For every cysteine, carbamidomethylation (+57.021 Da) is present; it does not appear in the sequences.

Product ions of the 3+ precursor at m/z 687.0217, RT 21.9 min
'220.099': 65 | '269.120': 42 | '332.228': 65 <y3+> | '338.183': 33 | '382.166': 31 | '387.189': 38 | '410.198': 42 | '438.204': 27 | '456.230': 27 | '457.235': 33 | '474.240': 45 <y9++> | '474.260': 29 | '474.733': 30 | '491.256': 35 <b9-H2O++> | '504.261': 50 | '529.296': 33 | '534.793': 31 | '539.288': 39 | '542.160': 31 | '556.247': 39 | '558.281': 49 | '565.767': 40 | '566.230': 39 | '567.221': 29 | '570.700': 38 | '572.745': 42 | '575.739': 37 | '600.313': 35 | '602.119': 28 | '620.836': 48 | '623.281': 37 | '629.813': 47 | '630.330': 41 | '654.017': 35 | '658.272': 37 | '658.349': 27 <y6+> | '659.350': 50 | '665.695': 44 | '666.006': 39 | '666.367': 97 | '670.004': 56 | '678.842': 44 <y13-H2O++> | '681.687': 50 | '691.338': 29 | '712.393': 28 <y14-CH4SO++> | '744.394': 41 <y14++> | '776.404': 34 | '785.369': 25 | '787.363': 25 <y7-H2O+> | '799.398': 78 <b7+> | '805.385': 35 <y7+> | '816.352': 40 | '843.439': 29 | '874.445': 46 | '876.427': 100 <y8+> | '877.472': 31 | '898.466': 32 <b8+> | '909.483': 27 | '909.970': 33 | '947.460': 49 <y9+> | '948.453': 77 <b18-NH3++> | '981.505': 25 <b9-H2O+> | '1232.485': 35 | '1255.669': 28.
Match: NKAEEINVTIAAM(ox)PNDKGK [90%]
Formula: C86H147N25O31S | Calculated mass: 2058.0416 Da | Matched intensity: 27% | Cleavages seen: 8 of 18 | From protein: Probable periplasmic serine endoprotease DegP-like (htrA, P0C114) | Location: 392-410 | Protein's organism: Brucella abortus | Precursor neutral mass: 2058.043 Da | Residues the ladder does not order: N1-E5, I6-N7, T9-I10, P14-D16, K17-K19

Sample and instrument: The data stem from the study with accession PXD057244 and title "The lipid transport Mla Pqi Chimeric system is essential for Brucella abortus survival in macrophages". The sample comes from Brucella abortus. Experimental condition: material: cell lysate; extract: Strep-tag affinity pull-down of MpcA (MagStrep XT beads). Enzyme used for proteolysis: trypsin. Source instrument: timsTOF Pro.